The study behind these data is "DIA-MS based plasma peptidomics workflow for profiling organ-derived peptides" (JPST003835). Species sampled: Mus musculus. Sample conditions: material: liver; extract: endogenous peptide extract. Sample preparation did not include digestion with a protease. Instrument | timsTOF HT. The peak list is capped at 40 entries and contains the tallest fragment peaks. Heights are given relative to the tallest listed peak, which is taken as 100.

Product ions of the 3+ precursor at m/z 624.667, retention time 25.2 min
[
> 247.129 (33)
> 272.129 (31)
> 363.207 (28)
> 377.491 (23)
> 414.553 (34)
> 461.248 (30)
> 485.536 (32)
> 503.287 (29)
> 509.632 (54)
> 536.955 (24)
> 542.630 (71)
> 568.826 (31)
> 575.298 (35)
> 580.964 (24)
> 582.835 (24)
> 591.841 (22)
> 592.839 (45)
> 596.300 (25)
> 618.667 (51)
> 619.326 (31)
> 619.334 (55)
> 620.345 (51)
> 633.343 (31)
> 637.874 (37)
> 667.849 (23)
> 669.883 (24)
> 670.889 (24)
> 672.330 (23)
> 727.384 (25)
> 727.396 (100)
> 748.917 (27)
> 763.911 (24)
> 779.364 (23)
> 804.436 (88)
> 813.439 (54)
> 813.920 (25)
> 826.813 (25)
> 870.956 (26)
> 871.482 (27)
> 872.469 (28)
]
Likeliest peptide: QRTNPKGTISVGVDATDL
Certainty: probable
Next best: none
Modifications: none
Monoisotopic mass: 1870.9749 Da
Protein match: DnaJ homolog subfamily C member 11 (Dnajc11, Q5U458)
Location: 121-138
Precursor neutral mass: 1870.979 Da
Residues the ladder does not order: R2-K6, G7-V11, A15-T16
Peaks accounted for: 727.396 [b14^2] | 804.436 [b16-H2O^2] | 813.439 [b16^2] | 620.345 [b12^2] | 618.667 [p-H2O^3] | 247.129 [y2] | 363.207 [b6^2] | 872.469 [y17^2] | 870.956 [b17^2] | 669.883 [b13^2] | 582.835 [b11-H2O^2] | 672.330 [y7-H2O] | 591.841 [b11^2]